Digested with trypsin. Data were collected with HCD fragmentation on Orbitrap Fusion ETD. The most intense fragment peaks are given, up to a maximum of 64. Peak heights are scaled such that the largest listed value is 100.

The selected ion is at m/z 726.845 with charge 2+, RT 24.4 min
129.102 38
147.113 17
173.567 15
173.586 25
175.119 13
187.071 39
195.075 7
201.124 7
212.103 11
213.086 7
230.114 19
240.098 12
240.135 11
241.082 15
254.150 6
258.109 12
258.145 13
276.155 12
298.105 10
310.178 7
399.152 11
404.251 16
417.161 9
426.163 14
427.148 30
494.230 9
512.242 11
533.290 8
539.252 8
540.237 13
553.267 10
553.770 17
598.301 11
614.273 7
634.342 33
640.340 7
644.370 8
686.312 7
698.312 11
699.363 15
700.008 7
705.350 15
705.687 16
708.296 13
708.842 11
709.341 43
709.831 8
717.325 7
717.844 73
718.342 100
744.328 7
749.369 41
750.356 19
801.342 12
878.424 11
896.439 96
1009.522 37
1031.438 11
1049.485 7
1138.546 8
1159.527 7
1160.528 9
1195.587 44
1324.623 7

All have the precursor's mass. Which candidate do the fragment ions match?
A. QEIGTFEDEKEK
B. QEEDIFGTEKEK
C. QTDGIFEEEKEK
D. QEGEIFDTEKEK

D (QEGEIFDTEKEK). Matched b and y ions stand at 8 for A, 9 for B, 6 for C and 12 for D.

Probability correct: 99%
Assigned peaks: [(129.102, "y_1-H2O"), (147.113, "y_1"), (187.071, "internal-EG"), (230.114, "a_2"), (240.098, "b_2-H2O"), (241.082, "b_2-NH3"), (258.109, "b_2"), (258.145, "y_2-H2O"), (276.155, "y_2"), (298.105, "b_3-NH3"), (404.251, "y_3"), (426.163, "b_4-H2O"), (427.148, "b_4-NH3"), (533.290, "y_4"), (539.252, "b_5-H2O"), (540.237, "b_5-NH3"), (598.301, "y_10 2+"), (634.342, "y_5"), (686.312, "b_6-H2O"), (717.844, "p-H2O 2+"), (718.342, "p-NH3 2+"), (749.369, "y_6"), (801.342, "b_7-H2O"), (878.424, "y_7-H2O"), (896.439, "y_7"), (1009.522, "y_8"), (1031.438, "b_9-H2O"), (1159.527, "b_10-H2O"), (1160.528, "b_10-H2O 13C"), (1195.587, "y_10"), (1324.623, "y_11")]